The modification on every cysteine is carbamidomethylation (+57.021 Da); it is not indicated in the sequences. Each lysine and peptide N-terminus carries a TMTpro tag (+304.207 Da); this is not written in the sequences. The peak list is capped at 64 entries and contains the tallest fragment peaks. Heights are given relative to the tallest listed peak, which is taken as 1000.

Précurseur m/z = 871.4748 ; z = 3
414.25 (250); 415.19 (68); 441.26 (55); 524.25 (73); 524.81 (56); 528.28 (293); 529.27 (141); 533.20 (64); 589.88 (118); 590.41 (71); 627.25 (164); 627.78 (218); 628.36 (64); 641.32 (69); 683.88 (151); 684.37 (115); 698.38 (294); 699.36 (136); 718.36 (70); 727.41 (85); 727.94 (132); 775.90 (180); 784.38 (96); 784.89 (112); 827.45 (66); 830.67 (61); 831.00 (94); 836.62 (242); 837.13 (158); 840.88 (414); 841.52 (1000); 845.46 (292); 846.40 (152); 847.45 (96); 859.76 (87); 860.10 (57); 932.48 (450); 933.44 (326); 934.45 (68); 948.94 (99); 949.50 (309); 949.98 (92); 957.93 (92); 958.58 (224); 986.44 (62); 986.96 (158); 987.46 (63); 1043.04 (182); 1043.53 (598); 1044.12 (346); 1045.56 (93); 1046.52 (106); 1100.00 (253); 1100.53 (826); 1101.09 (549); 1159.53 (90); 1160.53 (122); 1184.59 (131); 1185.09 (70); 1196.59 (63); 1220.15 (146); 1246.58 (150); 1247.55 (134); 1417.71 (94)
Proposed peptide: HPDVQTTLGLSNISFGLNPAAR - 99%
Modifications: only the fixed ones
Calculated monoisotopic mass: 2611.4043 Da
Mass error: -0.7 ppm
Intensity explained: 55%
Bond coverage: 14 of 21
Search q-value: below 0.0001
Species: Streptomyces formicae
Precursor neutral mass: 2611.403 Da
Identified fragments: 414.25 y4, 415.19 y4+i, 441.26 b5^2, 528.28 y5, 627.25 b9^2, 641.32 y6, 683.88 b10^2, 698.38 y7, 699.36 y7+i, 718.36 b11-18^2, 727.41 b11^2, 775.90 b12-17^2 or b12-18^2, 784.89 b12^2, 827.45 y8-18, 840.88 b13^2, 845.46 y8, 846.40 y8+i, 932.48 y9, 933.44 y9+i, 949.50 b15-18^2 or b15-17^2, 957.93 b15^2, 986.96 b16^2, 1043.53 b17^2, 1045.56 y10, 1100.53 b18^2, 1159.53 y11, 1184.59 b20^2, 1196.59 b8, 1220.15 b21^2, 1246.58 y12, 1247.55 y12+i

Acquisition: The origin of the sample is Streptomyces formicae. The sample: material: whole-cell biomass; medium: SFM agar; time: 5 days growth. The protease used was trypsin. Instrument = Orbitrap Eclipse; fragmentation = CID. Low-resolution MS/MS; allow 0.5 m/z on fragment masses.